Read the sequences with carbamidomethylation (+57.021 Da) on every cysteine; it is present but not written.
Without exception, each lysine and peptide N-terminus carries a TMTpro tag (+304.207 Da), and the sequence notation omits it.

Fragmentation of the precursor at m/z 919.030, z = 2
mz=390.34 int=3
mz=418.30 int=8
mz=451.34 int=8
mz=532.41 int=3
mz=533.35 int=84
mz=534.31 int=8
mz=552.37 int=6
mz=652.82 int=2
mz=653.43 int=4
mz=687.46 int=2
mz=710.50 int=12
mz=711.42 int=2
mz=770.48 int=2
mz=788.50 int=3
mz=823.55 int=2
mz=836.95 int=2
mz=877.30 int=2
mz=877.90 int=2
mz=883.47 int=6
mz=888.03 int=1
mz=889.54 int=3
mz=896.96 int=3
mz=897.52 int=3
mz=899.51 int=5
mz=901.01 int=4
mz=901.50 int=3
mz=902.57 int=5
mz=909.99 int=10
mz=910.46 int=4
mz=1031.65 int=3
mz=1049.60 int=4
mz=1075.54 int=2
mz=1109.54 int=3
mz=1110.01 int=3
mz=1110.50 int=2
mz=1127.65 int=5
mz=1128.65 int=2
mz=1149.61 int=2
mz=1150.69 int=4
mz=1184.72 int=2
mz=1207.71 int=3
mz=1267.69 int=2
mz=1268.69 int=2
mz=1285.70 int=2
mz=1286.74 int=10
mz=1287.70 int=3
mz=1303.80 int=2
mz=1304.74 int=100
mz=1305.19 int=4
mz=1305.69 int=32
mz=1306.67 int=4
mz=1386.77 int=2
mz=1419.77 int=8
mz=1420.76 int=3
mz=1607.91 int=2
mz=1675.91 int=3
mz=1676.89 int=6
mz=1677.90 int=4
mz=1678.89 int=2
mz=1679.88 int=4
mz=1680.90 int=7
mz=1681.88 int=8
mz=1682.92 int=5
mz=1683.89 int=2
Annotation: a1 (390.34), b1 (418.30), y1 (451.34), b2 (533.35), y2 (552.37), y10^2+ (652.82), y3 (653.43), b4 (687.46), y4 (710.50), y4 M+1 (711.42), b5-18 (770.48), b5 (788.50), y5 (823.55), a6 (889.54), b6-18 (899.51), y6-18 (902.57), prec-18^2+ (909.99), y7-18 (1031.65), y7 (1049.60), b8-18 (1109.54), b8 (1127.65), b8 M+1 (1128.65), y8 (1150.69), b9 (1184.72), y9 (1207.71), b10-18 (1267.69), b10 (1285.70), y10-18 (1286.74), y10 (1304.74), b11 (1386.77), y11 (1419.77), y11 M+1 (1420.76)
Peptide candidates: {"LDPGTEPLGTTK": 0.99}
PTMs: only the fixed ones | Theoretical neutral mass: 1836.0490 Da | Backbone bonds with an ion: 10 of 11 | From protein: Testis-expressed protein 264 (TEX264, Q9Y6I9) | Location: 289-300

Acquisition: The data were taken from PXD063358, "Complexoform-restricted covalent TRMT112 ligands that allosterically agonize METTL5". Taxonomy: Homo sapiens. Recorded for this sample: strain: Ramos; material: cells; extract: streptavidin enrichment of probe-labelled proteins (protein-directed ABPP); method: TMT multiplex, MS3, Orbitrap; multiplexed conditions: DMSO or competitors FWG-1A, FWG-1B, FWG-2A, FWG-2B (50 µM, 3 h) followed by alkyne probes FWG-3A, FWG-3B, FWG-4A, FWG-4B (10 µM, 1 h); fraction: 06. Proteins were digested with trypsin. Fragment ions were generated by CID. Fragment m/z values are accurate only to about 0.5.